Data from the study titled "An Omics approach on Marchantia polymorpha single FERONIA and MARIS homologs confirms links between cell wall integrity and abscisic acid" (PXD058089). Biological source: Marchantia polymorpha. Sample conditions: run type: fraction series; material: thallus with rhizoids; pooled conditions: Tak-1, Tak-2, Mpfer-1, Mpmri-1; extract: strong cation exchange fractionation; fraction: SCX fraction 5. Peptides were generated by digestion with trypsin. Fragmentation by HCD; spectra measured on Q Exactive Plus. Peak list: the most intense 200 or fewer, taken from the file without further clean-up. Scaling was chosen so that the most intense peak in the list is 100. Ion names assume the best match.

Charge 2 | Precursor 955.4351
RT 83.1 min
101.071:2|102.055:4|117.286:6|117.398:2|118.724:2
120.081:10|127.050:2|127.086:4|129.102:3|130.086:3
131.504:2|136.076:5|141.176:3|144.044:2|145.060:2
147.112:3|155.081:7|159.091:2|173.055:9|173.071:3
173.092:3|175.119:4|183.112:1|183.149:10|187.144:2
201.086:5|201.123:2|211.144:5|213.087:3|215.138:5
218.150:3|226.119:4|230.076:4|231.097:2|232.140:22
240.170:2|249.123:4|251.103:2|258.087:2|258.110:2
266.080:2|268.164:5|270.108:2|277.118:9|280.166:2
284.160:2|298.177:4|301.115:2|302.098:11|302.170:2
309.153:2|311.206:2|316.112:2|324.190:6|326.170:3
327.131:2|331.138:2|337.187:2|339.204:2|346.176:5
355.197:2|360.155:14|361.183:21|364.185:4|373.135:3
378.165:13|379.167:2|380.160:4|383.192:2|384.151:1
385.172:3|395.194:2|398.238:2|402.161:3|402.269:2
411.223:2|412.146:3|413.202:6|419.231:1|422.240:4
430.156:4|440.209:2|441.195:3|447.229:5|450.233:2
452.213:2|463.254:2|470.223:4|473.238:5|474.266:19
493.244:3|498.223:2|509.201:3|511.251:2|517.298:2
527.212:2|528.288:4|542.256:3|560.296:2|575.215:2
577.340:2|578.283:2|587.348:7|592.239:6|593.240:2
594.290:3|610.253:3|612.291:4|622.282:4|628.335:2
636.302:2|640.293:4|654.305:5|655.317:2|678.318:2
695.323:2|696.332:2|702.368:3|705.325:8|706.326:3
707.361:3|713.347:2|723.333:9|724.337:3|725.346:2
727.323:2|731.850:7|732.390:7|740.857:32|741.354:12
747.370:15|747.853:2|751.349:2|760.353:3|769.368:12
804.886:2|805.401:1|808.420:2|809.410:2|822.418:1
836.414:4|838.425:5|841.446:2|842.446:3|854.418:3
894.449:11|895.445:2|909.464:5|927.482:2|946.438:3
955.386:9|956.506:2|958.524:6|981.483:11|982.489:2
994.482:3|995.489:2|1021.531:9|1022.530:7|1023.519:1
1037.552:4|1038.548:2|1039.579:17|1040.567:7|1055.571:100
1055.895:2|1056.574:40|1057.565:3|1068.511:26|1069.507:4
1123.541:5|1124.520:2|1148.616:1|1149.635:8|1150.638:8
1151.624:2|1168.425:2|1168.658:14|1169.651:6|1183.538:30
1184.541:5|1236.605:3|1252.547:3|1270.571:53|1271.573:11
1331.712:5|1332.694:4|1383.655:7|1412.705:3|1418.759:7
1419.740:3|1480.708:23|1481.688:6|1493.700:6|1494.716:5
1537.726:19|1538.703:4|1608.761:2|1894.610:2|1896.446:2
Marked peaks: [(175.119, "y(1) +R"), (232.140, "y(2) +G"), (361.183, "y(3) +E"), (474.266, "y(4) +I"), (587.348, "y(5) +I"), (894.449, "y(7) +FC[Carbamidomethyl]"), (981.483, "y(8) +S"), (1068.511, "y(9) +S"), (1183.538, "y(10) +D"), (1270.571, "y(11) +S"), (1383.655, "y(12) +L"), (1480.708, "y(13) +P"), (740.857, "y(13)^2"), (1537.726, "y(14) +G"), (769.368, "y(14)^2"), (1608.761, "y(15) +A"), (804.886, "y(15)^2"), (173.055, "b(2) +GD"), (302.098, "b(3) +E"), (373.135, "b(4) +A"), (430.156, "b(5) +G"), (527.212, "b(6) +P"), (640.293, "b(7) +L"), (727.323, "b(8) +S"), (731.850, "y(13)-18^2"), (412.146, "b(5)-18"), (509.201, "b(6)-18"), (622.282, "b(7)-18"), (145.060, "a(2)"), (402.161, "a(5)"), (127.086, "GP-28 internal"), (155.081, "GP internal"), (173.092, "EA-28 internal"), (183.112, "LS-18 internal"), (183.149, "PL-28 internal"), (201.086, "EA internal"), (201.123, "LS internal"), (211.144, "PL internal"), (226.119, "AGP internal"), (258.110, "EAG internal"), (268.164, "GPL internal"), (280.166, "PLS-18 internal"), (298.177, "PLS internal"), (316.112, "DEA internal"), (339.204, "AGPL internal"), (355.197, "GPLS internal"), (413.202, "PLSD internal"), (102.055, "imm E"), (120.081, "imm F"), (741.354, "y(13)^2 isotope"), (895.445, "y(7) isotope"), (982.489, "y(8) isotope"), (1069.507, "y(9) isotope"), (1184.541, "y(10) isotope"), (1271.573, "y(11) isotope")]
Peptide call: GDEAGPLSDSSFC[Carbamidomethyl]IIEGR
Assignment confidence: near certain, 99%
Other candidates: -
Elemental formula: C79H124N22O31S
Error: +1.7 ppm
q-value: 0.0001
Observed mass: 1908.856 Da